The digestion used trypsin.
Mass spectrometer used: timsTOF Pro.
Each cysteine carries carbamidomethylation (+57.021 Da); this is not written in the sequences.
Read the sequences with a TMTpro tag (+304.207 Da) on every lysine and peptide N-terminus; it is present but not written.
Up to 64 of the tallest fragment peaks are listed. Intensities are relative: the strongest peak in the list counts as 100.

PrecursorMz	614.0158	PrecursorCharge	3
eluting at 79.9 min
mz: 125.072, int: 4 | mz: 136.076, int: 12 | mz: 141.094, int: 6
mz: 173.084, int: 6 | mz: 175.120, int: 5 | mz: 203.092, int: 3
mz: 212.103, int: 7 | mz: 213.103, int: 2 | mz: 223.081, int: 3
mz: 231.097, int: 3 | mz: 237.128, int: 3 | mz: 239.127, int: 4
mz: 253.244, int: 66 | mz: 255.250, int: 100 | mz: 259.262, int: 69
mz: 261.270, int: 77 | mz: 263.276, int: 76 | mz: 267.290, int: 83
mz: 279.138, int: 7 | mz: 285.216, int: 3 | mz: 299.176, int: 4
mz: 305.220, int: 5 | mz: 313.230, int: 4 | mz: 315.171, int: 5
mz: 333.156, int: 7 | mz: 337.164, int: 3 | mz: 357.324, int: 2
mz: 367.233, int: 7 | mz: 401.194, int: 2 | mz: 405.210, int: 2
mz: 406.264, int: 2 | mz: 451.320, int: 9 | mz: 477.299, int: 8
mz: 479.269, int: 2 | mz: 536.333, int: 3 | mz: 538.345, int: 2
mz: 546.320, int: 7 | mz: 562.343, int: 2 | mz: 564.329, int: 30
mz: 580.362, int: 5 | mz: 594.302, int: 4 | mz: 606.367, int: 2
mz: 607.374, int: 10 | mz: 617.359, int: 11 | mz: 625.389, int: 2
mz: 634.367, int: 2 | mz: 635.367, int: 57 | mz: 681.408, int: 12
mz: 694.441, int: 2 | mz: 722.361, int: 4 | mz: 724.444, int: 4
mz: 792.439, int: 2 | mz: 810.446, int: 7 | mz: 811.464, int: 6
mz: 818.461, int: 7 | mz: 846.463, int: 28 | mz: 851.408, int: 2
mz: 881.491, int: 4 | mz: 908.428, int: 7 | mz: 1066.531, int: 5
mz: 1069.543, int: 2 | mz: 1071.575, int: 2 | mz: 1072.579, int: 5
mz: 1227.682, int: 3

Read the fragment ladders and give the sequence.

The 3+ precursor at m/z 614.0158 corresponds to a neutral mass of 1839.026 Da.

The y ions, taken from the C-terminus, build up from water plus a proton (19.018):
y1 451.320: +432.302 = K(+304.21)
y2 580.362: +129.042 = E
y3 681.408: +101.046 = T
y4 810.446: +129.038 = E
y5 881.491: +71.045 = A
Subtract the last y ion from the whole peptide (MH+): 958.54 = an unassigned stretch

b series (read from the N-terminus; start 1.007, a proton):
b1 406.264: +405.257 = T with the terminal +304.21
b2 477.299: +71.035 = A
b3 564.329: +87.030 = S
b4 635.367: +71.038 = A
b6 846.463: +211.096 = a gap (could be N + P, in either order)

b 846.463 plus y 881.491 differs from the neutral mass plus two protons by 113.09 = L/I

Putting the steps together: TASA(211.096 Da)LAETEK. This is not a full sequence. I and L are not distinguished.

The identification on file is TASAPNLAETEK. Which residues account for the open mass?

PN accounts for the 211.096 gap (calc. 211.096).
Whole peptide: calculated 1839.023 Da, measured 1839.026.

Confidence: 99%
Marked peaks: 635.367 b_4, 564.329 b_3, 846.463 b_6, 681.408 y_3, 617.359 b_4-H2O, 607.374 a_4, 451.320 y_1, 477.299 b_2, 810.446 y_4, 546.320 b_3-H2O, 580.362 y_2, 881.491 y_5, 536.333 a_3, 792.439 y_4-H2O, 406.264 b_1